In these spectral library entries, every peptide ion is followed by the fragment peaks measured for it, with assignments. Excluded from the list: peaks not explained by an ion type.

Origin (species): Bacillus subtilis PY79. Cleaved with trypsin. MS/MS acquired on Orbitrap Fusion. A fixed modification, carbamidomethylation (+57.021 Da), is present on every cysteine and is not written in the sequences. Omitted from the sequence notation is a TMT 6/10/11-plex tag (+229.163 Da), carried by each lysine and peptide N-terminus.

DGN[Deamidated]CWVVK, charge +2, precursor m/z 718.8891
m/z: 159.092; h: 5; assignment: imm(W)
m/z: 230.171; h: 100; assignment: intact tag
m/z: 345.198; h: 38; assignment: b1
m/z: 376.277; h: 57; assignment: y1
m/z: 402.220; h: 9; assignment: b2
m/z: 475.346; h: 33; assignment: y2
m/z: 517.247; h: 81; assignment: b3
m/z: 574.414; h: 19; assignment: y3
m/z: 677.279; h: 21; assignment: b4
m/z: 760.494; h: 12; assignment: y4
m/z: 835.367; h: 18; assignment: a5
m/z: 863.362; h: 24; assignment: b5
m/z: 920.525; h: 32; assignment: y5
m/z: 962.431; h: 20; assignment: b6
m/z: 1061.504; h: 12; assignment: b7
Match confidence: 99%